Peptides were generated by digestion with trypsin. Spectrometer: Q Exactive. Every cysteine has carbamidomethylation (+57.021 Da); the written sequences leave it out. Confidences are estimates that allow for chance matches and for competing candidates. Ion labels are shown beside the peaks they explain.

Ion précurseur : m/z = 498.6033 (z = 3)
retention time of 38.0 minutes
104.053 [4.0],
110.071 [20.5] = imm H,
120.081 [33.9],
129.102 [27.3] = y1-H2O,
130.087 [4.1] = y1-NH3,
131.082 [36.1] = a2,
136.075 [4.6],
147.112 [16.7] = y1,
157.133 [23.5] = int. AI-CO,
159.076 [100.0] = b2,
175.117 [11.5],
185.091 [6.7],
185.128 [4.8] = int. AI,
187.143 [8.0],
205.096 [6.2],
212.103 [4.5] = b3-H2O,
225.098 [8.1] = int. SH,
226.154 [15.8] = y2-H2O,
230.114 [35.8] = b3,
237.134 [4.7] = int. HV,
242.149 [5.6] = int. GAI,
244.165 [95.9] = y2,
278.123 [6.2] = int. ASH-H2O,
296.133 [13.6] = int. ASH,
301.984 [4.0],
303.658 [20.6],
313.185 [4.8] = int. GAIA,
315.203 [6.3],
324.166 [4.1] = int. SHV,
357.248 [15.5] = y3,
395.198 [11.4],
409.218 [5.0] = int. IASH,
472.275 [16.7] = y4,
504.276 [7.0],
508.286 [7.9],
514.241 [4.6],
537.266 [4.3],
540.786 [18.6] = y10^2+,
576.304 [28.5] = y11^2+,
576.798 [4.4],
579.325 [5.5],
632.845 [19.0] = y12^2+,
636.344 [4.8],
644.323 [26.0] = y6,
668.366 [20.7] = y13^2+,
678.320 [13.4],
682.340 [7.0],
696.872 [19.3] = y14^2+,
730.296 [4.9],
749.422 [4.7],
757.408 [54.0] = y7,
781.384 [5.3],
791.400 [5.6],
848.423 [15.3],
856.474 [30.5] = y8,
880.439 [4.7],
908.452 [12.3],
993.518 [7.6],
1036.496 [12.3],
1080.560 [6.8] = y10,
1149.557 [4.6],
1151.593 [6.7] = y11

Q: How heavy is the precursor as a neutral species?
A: Subtract 1.00728 from the m/z and multiply the result by 3: 1492.788 Da.

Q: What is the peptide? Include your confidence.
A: TGAIASHVLGDDLPK, 0.99

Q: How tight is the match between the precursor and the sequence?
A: -0.3 ppm, based on a calculated m/z of 498.6035.

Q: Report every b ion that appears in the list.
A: b2 and b3.

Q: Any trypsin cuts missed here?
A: It has none.